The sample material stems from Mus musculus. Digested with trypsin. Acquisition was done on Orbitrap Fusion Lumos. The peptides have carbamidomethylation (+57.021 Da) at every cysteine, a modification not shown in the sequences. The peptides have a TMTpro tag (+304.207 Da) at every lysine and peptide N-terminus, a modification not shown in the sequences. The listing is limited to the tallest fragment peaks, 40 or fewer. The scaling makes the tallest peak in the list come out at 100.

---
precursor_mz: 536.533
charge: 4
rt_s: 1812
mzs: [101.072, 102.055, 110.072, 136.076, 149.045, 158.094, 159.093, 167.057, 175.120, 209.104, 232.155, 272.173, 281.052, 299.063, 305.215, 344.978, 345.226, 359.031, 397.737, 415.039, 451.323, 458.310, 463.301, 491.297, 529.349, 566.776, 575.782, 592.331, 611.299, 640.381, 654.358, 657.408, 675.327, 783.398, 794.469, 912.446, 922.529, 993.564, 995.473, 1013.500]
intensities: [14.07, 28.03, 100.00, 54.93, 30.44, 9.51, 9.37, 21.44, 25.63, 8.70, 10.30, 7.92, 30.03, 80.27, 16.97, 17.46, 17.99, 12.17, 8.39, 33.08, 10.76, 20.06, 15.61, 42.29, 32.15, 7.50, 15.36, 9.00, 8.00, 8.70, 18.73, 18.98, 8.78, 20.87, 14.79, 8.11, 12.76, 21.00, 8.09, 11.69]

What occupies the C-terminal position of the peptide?
Arginine [R].

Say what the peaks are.
| m/z | ion |
|---|---|
| 110.07 | immonium H |
| 136.08 | immonium Y |
| 491.30 | b1+ |
| 529.35 | y5+ |
| 102.06 | immonium E |
| 175.12 | y1+ |
| 993.56 | y9+ |
| 783.40 | b3+ |
| 458.31 | y4+ |
| 657.41 | y6+ |
| 654.36 | b2+ |
| 345.23 | y3+ |
| 305.22 | cleaved tag |
| 463.30 | a1+ |
| 575.78 | b6++ |
| 794.47 | y7+ |
| 101.07 | immonium Q |
| 922.53 | y8+ |
| 1013.50 | b5+ |
| 158.09 | y1-NH3+ |
| 159.09 | immonium W |
| 675.33 | b8++ |
| 209.10 | HA internal |
| 640.38 | y6-NH3+ |
| 397.74 | y7++ |
| 912.45 | b4+ |
| 611.30 | b7++ |
| 566.78 | b6-H2O++ |

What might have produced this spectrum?
WYEETHAQHQALGIR
Match probability: 0.99
Not ruled out: n/a

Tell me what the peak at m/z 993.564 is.
You are looking at y9+ at m/z 993.564, which corresponds to the last 9 residues (AQHQALGIR), charge 1+.

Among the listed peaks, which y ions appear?
y1, y3, y4, y5, y6, y7, y8 and y9.

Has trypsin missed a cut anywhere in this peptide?
Zero missed sites.